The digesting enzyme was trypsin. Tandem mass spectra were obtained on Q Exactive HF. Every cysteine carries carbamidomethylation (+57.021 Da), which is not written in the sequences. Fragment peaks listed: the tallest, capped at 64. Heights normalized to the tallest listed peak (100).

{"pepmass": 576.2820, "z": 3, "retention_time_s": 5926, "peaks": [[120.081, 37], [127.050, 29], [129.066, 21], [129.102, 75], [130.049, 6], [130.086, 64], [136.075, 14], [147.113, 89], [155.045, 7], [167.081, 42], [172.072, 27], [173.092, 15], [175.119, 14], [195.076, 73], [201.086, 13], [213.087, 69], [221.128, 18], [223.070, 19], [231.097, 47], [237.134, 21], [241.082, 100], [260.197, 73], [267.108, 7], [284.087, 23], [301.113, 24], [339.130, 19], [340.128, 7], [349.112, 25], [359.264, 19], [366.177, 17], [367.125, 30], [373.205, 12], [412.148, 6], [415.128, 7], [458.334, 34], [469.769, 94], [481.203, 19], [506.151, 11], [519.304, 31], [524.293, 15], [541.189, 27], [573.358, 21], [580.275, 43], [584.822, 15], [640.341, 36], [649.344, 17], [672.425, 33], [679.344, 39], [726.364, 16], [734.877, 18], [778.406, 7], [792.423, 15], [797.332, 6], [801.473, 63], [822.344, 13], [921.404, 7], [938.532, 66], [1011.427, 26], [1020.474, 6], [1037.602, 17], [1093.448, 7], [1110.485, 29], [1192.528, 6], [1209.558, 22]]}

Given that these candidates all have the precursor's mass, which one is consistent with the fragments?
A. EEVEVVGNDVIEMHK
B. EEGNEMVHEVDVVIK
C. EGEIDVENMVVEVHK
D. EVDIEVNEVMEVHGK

(B)
Matched ions (b and y): 2 for A, 14 for B, 1 for C and 1 for D.

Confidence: 99%
What each peak is:
129.102: y1-H2O
130.086: y1-NH3
147.113: y1
172.072: int GN
231.097: a2
237.134: int VH
241.082: b2-H2O
260.197: y2
267.108: int HE
301.113: int EGN
359.264: y3
366.177: int VHE
412.148: b4-H2O
458.334: y4
469.769: y8 2+
481.203: int HEVD
519.304: y9 2+
541.189: b5-H2O
573.358: y5
584.822: y10 2+
640.341: y11-H2O 2+
649.344: y11 2+
672.425: y6
726.364: y13-NH3 2+
734.877: y13 2+
801.473: y7
938.532: y8
1037.602: y9